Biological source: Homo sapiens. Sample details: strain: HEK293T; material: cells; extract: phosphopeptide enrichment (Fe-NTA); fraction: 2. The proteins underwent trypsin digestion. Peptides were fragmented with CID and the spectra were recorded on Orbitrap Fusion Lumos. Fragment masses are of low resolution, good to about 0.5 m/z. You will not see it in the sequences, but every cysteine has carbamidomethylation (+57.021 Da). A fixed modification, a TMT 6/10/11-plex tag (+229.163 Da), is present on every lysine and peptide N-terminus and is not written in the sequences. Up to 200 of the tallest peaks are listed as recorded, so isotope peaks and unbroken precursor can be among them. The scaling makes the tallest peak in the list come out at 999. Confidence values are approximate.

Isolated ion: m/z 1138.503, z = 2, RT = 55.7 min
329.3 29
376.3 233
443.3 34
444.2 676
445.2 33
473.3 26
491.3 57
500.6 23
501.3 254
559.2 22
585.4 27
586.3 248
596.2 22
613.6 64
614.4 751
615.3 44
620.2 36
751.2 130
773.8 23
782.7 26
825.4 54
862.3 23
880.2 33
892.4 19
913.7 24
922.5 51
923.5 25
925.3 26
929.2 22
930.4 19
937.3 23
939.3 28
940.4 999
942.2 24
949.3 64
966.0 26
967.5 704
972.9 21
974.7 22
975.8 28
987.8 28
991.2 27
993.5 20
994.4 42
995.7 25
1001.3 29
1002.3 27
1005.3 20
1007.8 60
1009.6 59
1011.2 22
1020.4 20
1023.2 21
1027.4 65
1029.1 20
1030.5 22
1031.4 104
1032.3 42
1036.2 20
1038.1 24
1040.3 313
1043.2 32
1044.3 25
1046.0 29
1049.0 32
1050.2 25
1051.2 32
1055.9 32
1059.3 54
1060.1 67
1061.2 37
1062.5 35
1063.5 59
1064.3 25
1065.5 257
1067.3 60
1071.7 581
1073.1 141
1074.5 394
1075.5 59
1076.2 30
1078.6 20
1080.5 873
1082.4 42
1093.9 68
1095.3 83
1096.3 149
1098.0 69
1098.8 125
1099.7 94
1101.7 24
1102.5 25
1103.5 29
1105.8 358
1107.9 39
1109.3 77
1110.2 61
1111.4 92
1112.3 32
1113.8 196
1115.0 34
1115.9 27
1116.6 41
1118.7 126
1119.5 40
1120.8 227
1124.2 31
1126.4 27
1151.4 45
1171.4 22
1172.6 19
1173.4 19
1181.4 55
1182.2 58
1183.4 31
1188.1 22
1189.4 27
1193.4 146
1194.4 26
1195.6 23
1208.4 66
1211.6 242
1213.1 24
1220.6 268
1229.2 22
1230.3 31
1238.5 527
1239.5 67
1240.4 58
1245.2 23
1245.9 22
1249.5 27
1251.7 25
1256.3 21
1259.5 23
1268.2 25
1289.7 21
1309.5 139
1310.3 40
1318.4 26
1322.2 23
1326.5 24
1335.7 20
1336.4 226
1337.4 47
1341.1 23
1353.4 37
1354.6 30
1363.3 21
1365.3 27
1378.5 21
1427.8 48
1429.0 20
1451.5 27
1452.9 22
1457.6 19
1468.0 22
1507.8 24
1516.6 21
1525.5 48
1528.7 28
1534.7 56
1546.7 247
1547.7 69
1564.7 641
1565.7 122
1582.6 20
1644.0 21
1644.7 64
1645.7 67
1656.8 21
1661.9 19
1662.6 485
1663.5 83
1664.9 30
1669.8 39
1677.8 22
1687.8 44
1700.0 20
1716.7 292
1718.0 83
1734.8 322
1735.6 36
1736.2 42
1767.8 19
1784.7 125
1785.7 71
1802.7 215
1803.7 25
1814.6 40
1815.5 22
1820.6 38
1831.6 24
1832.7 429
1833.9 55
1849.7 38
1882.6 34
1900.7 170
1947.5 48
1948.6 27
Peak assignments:
376.3 → y1
491.3 → y2
620.2 → y3
751.2 → y4
967.5 → y6
1082.4 → y7
1249.5 → y8
1336.4 → y9
1451.5 → y10
1662.6 → y12
1832.7 → y14
444.2 → b2
501.3 → b3
614.4 → b4
825.4 → b6
940.4 → b7
1309.5 → b10
1525.5 → b12
1900.7 → b15
1065.5 → y7-NH3
1151.4 → y8-H3PO4
1238.5 → y9-H3PO4
1318.4 → y9-H2O
1564.7 → y12-H3PO4
1644.7 → y12-H2O
1734.8 → y14-H3PO4
1849.7 → y15-H3PO4
922.5 → b7-H2O
1211.6 → b10-H3PO4
1378.5 → b11-H2O
1687.8 → b14-H3PO4
1767.8 → b14-H2O
1802.7 → b15-H3PO4
586.3 → a4
445.2 → b2 M+1
615.3 → b4 M+1
1239.5 → y9-H3PO4 M+1
1310.3 → b10 M+1
1337.4 → y9 M+1
1645.7 → y12-H2O M+1
1663.5 → y12 M+1
1803.7 → b15-H3PO4 M+1
Leading candidate: VDGIPNDSS[Phospho]DSEMEDK
Match probability: 90%
Competing matches: VDGIPNDS[Phospho]SDSEMEDK, 10%
Same sequence; the site is what is uncertain.
Molecular formula: C84[13C]8H149N20[15N]2O40PS
Theoretical neutral mass: 2274.9969 Da
Bond coverage: 12 of 15
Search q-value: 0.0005
Source protein: 3'-5' RNA helicase YTHDC2 (YTHDC2, Q9H6S0)
Location: 1082-1097
Protein's organism: Homo sapiens
Precursor neutral mass: 2274.991 Da
Order taken from the database: V1-D2, P5-N6, S11-E12